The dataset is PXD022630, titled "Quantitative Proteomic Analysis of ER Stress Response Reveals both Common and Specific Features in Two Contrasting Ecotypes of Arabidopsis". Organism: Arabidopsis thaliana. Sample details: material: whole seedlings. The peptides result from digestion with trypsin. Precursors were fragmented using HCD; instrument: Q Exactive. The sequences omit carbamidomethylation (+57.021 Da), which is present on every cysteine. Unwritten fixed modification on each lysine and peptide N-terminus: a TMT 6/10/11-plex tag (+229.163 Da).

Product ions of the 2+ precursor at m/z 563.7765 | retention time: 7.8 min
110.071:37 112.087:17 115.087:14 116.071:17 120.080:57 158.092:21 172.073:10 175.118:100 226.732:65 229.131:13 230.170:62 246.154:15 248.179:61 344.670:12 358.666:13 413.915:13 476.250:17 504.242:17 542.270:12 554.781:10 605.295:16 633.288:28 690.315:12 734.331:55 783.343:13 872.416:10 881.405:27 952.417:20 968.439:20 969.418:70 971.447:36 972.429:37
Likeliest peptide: NCETFAR (0.99)
Modified residues: only the fixed ones; Mass error: -4.9 ppm; Explained intensity: 50%; Cleavages seen: 6 of 6; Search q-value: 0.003; Precursor neutral mass: 1125.538 Da; Residues whose order the peaks leave open: none
Labelled peaks:
110.071 37 ?
112.087 17 R-NH3 immonium
115.087 14 ?
116.071 17 ?
120.080 57 F immonium
158.092 21 y1-NH3
172.073 10 ?
175.118 100 y1
226.732 65 ?
229.131 13 y2-NH3
230.170 62 intact tag
246.154 15 y2
248.179 61 ?
344.670 12 ?
358.666 13 ?
413.915 13 ?
476.250 17 a2
504.242 17 b2
542.270 12 ?
554.781 10 precursor-H2O++
605.295 16 a3
633.288 28 b3
690.315 12 ?
734.331 55 b4
783.343 13 y6
872.416 10 ?
881.405 27 b5
952.417 20 ?
968.439 20 ?
969.418 70 ?
971.447 36 ?
972.429 37 ?